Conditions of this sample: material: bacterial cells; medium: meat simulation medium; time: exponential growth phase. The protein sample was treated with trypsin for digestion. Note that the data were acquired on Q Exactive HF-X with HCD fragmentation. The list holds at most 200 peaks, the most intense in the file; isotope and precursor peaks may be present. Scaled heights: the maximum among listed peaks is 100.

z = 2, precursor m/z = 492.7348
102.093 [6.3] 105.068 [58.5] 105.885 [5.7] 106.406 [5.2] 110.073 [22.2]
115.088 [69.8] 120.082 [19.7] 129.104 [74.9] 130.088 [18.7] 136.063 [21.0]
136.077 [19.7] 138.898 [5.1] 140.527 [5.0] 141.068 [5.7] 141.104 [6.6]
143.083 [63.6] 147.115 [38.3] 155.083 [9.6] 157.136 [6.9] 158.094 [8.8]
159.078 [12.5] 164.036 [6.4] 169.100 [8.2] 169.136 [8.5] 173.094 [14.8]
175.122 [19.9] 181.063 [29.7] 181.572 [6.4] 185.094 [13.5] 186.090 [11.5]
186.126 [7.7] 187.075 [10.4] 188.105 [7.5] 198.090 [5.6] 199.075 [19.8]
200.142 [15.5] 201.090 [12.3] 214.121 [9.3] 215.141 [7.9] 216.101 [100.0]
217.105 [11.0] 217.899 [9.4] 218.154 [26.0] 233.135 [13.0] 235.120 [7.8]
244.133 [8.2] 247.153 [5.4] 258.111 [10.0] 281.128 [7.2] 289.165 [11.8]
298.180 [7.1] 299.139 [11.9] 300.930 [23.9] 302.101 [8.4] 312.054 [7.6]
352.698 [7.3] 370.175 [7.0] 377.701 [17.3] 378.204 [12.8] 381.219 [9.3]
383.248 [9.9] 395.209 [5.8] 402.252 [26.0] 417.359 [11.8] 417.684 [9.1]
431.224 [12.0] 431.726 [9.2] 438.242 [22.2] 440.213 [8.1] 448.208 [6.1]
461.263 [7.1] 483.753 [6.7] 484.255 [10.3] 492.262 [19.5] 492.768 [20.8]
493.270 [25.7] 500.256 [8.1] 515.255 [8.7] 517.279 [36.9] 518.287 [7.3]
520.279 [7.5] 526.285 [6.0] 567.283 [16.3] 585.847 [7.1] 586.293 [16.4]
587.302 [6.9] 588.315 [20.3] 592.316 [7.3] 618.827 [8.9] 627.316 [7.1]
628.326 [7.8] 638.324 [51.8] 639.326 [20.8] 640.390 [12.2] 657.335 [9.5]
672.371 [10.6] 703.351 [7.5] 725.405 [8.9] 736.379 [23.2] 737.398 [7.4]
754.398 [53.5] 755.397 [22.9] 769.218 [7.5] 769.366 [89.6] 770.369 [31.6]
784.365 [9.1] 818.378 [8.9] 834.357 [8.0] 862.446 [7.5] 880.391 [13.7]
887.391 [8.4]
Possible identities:
- SQMAEGYAK [99%]
PTMs: none
Elemental formula: C41H65N11O15S
Share of listed intensity explained: 34%
Bond coverage: 7 of 8
From protein: Arsenate reductase (C122C_0745, A0ABP2B944)
Neutral mass: 983.455 Da
Peak labels: 129.10 y(1)-H2O, 130.09 y(1)-NH3, 136.08 Y immonium, 147.12 y(1), 188.11 a(2), 198.09 b(2)-H2O, 199.08 b(2)-NH3, 200.14 y(2)-H2O, 216.10 b(2), 217.11 b(2) M+1, 218.15 y(2), 258.11 int(AEG), 381.22 y(3), 438.24 y(4), 440.21 y(8)-H2O 2+, 567.28 y(5), 638.32 y(6), 639.33 y(6) M+1, 769.37 y(7), 770.37 y(7) M+1, 880.39 y(8)-NH3